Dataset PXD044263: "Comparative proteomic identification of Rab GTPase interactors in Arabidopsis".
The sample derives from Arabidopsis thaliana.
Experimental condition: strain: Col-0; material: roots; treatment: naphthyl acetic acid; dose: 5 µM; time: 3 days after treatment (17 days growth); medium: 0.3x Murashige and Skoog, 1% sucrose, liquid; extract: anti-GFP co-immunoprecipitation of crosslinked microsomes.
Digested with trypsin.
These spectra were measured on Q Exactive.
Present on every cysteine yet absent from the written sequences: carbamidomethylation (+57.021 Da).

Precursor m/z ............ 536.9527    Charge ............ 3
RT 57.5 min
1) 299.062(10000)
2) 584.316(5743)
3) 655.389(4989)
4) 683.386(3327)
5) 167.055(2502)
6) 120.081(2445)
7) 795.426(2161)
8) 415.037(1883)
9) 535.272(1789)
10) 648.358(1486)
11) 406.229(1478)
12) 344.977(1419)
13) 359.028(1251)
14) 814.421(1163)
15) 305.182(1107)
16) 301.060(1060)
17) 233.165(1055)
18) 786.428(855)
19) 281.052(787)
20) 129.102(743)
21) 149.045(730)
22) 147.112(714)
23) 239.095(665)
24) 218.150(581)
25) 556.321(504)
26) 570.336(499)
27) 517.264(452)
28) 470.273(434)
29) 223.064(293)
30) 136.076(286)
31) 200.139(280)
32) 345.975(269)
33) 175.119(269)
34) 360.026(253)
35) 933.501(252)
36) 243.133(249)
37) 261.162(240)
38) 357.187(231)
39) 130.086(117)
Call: ARELNVMFIETSAK (secure, 99%)
Modified residues: none | Chemical formula: C70H117N19O22S | Bond coverage: 11 of 13 | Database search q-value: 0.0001 | Order not shown by the fragments: A1-E3
Peaks accounted for: {"147.112": "y1+", "218.150": "y2+", "305.182": "y3+", "406.229": "y4+", "535.272": "y5+", "648.358": "y6+", "795.426": "y7+", "357.187": "b3+", "470.273": "b4+", "584.316": "b5+", "683.386": "b6+", "814.421": "b7+", "129.102": "y1-H2O+", "130.086": "y1-NH3+", "200.139": "y2-H2O+", "517.264": "y5-H2O+", "556.321": "a5+", "655.389": "a6+", "786.428": "a7+", "233.165": "int FI-CO", "243.133": "int EL", "261.162": "int FI", "120.081": "immonium F"}